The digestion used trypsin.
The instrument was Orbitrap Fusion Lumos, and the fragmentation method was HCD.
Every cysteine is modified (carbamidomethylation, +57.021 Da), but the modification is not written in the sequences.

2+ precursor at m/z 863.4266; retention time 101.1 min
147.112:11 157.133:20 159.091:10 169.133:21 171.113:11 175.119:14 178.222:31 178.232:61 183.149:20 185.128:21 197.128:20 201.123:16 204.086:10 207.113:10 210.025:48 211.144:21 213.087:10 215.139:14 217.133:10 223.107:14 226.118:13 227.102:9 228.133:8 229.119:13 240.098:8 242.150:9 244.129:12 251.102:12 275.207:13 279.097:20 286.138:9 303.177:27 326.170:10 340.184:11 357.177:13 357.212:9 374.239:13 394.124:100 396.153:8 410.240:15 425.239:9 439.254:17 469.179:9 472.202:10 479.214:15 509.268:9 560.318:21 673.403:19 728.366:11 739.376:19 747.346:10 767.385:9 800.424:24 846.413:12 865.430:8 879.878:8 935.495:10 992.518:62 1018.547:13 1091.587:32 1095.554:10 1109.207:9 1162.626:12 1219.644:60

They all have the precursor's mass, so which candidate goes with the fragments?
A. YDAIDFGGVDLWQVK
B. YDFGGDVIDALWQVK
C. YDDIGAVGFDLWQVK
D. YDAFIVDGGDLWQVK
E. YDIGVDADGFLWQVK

The answer is C.

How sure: very high
Ion assignments: y1 147.11; immonium W 159.09; internal-GAV 228.13; internal-IGA 242.15; a2 251.10; b2 279.10; internal-DIG 286.14; internal-DIGA 357.18; y3-NH3 357.21; y3 374.24; b3 394.12; y4 560.32; y5 673.40; y7 935.50; y8 992.52; y9 1091.59; y10 1162.63; y11 1219.64